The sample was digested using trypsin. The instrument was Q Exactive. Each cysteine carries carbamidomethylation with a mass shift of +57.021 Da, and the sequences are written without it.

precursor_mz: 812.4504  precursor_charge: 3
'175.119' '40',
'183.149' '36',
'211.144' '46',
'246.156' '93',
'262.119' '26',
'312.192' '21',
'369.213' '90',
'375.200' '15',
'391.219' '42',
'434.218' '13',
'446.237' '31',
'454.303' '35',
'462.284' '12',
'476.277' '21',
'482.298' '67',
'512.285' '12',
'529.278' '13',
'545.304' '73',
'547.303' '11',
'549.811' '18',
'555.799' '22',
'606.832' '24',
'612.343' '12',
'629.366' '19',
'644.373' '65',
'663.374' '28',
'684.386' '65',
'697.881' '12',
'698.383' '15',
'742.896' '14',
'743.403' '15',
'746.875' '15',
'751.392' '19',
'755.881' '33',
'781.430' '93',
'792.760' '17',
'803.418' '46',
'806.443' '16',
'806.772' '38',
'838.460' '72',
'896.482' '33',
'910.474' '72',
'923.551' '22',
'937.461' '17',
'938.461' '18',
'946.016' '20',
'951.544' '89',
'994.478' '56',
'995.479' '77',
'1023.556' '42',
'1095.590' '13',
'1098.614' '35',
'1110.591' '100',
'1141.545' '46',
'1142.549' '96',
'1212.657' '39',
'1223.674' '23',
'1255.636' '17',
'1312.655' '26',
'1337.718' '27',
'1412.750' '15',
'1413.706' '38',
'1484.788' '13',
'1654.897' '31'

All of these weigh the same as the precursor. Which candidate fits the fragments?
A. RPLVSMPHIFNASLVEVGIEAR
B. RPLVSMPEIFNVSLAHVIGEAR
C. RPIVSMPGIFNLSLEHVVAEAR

(C)

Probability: 99%
Fragment ions:
175.119	y1
246.156	y2
375.200	y3
446.237	y4
545.304	y5
644.373	y6
910.474	y8
1023.556	y9
512.285	y9(2+)
1110.591	y10
555.799	y10(2+)
1223.674	y11
612.343	y11(2+)
1337.718	y12
1484.788	y13
742.896	y13(2+)
684.386	b6
391.219	b7(2+)
838.460	b8
951.544	b9
476.277	b9(2+)
1098.614	b10
549.811	b10(2+)
1212.657	b11
606.832	b11(2+)
663.374	b12(2+)
1654.897	b15
896.482	b16(2+)
946.016	b17(2+)
1095.590	b20(2+)
697.881	b13-H2O(2+)
698.383	b13-NH3(2+)
923.551	a9
806.443	prec-H2O(3+)
806.772	prec-NH3(3+)
183.149	internal PI-CO
211.144	internal PI
262.119	internal FN
529.278	internal PGIFN
743.403	y13(2+) isotope